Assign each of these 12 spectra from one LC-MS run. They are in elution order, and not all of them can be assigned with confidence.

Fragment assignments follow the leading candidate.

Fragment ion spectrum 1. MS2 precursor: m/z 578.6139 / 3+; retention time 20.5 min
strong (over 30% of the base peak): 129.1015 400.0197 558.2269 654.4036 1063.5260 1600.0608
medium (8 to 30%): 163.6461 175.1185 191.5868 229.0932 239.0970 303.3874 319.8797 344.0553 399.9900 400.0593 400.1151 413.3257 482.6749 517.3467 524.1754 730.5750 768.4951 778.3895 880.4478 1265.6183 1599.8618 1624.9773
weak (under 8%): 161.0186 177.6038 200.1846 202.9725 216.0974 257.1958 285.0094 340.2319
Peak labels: 778.3895 (y7) | 1063.5260 (y10) | 216.0974 (b2) | 558.2269 (b5) | 129.1015 (y1-18) | 257.1958 (y2-18)
ID: TNNNNIPSTAESTDKK
Posterior probability: 90%

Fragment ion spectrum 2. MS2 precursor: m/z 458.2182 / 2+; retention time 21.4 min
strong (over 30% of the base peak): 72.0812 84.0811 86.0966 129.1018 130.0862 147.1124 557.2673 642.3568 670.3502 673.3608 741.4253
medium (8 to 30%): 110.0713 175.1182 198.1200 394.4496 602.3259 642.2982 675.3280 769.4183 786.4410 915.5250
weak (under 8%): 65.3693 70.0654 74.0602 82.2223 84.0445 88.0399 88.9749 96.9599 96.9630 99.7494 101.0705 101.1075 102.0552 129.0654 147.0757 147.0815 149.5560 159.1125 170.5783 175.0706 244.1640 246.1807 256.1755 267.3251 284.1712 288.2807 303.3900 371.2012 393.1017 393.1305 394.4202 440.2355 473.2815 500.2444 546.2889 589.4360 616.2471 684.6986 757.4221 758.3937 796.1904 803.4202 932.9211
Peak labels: 147.1124 (y1) | 284.1712 (y2) | 642.2982 (y5) | 175.0706 (b2) | 129.1018 (y1-18) | 130.0862 (y1-17) | 147.0757 (a2) | 72.0812 (Imm-V) | 84.0811 (Imm-K-17) | 88.0399 (Imm-D) | 101.1075 (Imm-K) | 110.0713 (Imm-H)
ID: SSVGWDHK
Posterior probability: 35%
Close rivals: other, 65%

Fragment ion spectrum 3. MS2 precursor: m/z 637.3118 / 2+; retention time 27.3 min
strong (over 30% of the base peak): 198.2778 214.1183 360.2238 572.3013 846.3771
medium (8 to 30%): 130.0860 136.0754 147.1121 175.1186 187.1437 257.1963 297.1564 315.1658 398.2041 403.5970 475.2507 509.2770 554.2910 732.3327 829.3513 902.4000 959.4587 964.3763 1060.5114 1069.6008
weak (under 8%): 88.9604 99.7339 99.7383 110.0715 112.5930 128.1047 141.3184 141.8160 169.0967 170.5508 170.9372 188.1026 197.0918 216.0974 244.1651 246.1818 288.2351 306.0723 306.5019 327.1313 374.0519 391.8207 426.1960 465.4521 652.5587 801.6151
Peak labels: 175.1186 (y1) | 846.3771 (y6) | 959.4587 (y7) | 216.0974 (b2) | 315.1658 (b3) | 297.1564 (b3-18) | 188.1026 (a2) | 110.0715 (Imm-H)
ID: SQVLC(cam)TIC(cam)HR
Posterior probability: 45%
Close rivals: other, 55%

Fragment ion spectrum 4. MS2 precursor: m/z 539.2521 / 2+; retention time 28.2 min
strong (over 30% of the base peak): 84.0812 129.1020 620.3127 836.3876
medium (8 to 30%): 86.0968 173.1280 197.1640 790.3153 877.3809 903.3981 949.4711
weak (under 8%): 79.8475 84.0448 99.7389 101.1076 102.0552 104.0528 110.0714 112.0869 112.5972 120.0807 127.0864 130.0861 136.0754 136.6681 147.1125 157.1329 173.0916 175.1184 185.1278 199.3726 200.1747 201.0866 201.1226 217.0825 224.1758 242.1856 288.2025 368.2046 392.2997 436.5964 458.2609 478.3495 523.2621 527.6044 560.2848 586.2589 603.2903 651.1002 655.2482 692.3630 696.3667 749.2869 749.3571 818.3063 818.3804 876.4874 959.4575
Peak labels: nothing assigned
ID: unknown
Part of the spectrum fits: KISEPFSNR (2+, m/z 539.29): 175.1184 (y1) | 242.1856 (b2) | 458.2609 (b4) | 523.2621 (y4) | 620.3127 (y5) | 749.3571 (y6) | 836.3876 (y7) | 949.4711 (y8)

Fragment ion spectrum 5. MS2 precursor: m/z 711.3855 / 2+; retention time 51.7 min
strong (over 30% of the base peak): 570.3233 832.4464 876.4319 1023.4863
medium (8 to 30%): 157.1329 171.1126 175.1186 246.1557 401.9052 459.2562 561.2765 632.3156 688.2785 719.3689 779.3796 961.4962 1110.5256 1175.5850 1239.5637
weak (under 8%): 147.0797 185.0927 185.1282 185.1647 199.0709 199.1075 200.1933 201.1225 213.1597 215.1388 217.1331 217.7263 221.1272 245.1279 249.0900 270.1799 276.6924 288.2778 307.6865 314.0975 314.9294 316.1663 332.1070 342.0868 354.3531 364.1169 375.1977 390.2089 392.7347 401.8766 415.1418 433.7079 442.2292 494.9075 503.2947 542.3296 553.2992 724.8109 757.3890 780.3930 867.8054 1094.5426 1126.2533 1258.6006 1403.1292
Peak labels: nothing assigned
ID: not identified
Part of the spectrum fits: KPSTGVPTGTSEDPFAWEAR (3+, m/z 711.68): 175.1186 (y1) | 246.1557 (y2) | 375.1977 (y3) | 561.2765 (y4) | 570.3233 (b6) | 632.3156 (y5) | 779.3796 (y6) | 876.4319 (y7)

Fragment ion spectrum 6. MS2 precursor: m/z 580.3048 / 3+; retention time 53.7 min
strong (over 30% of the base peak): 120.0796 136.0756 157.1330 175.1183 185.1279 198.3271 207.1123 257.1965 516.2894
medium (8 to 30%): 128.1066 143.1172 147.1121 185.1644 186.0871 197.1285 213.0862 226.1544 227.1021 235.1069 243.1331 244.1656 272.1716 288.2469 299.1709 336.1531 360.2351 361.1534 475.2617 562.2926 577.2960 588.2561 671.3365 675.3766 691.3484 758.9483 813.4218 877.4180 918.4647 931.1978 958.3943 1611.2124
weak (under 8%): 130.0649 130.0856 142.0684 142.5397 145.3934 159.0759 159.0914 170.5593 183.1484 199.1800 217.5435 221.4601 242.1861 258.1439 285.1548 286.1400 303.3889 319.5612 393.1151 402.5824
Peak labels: nothing assigned
ID: no confident match

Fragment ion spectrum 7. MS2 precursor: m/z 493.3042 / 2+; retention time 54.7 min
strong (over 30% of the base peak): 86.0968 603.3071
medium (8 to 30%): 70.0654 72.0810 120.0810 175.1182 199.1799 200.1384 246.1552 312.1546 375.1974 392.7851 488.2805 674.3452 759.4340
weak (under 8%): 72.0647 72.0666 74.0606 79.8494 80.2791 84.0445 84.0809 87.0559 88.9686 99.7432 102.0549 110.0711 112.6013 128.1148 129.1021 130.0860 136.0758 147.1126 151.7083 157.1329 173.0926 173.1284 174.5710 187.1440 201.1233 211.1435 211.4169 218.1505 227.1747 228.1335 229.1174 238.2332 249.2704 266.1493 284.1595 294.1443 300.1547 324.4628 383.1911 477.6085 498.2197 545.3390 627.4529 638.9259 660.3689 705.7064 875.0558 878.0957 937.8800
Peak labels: 175.1182 (y1) | 545.3390 (y5) | 660.3689 (y6) | 759.4340 (y7) | 227.1747 (b2) | 199.1799 (a2) | 72.0810 (Imm-V) | 74.0606 (Imm-T) | 86.0968 (Imm-L/I)
ID: LIVDVTGLR
Posterior probability: 50%
Close rivals: other, 50%

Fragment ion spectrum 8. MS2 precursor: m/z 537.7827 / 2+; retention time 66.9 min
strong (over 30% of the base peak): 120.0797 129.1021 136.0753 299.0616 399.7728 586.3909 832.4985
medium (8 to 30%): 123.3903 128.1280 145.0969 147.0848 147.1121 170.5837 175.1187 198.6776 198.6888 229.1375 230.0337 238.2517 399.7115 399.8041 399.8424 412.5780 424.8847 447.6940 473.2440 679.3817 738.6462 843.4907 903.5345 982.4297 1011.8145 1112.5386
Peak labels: nothing assigned
ID: no peptide assigned

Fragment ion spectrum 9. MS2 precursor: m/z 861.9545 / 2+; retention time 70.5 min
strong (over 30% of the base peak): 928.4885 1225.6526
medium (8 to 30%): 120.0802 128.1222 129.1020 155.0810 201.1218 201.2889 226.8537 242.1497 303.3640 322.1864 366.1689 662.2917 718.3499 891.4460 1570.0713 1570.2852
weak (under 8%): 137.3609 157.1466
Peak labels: 322.1864 (y2) | 718.3499 (y6) | 928.4885 (y8) | 1225.6526 (y11) | 155.0810 (int PG) | 201.1218 (int SL) | 120.0802 (Imm-F)
ID: ETPGLPSLPLPPSDFR
Posterior probability: 90%

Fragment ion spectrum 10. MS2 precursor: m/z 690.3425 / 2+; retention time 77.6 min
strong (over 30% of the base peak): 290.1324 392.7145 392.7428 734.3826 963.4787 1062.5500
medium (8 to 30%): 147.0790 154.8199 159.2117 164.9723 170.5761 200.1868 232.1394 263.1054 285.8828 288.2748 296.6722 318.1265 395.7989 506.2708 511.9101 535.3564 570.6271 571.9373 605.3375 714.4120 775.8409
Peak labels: 232.1394 (y2) | 963.4787 (y8) | 1062.5500 (y9) | 318.1265 (b2) | 290.1324 (a2)
ID: MWVFEELVNGR
Posterior probability: 55%
Close rivals: other, 45%

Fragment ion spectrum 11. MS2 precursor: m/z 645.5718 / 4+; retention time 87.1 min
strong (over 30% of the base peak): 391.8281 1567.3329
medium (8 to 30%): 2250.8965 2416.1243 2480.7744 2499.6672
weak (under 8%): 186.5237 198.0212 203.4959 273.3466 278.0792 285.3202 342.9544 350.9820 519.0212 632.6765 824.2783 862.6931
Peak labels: nothing assigned
ID: no reliable match

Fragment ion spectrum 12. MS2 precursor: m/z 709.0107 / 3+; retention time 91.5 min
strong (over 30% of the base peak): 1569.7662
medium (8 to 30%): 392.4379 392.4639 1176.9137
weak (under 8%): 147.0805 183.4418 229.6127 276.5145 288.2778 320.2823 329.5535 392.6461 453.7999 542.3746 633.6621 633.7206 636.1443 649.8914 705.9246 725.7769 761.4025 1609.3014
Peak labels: nothing assigned
ID: none found

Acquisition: The material is from Schistosoma mansoni. Conditions of this sample: material: esophageal fragment of adult worm; time: adult, 45 days after mouse infection. The digesting enzyme was trypsin. Data were collected on Q Exactive HF.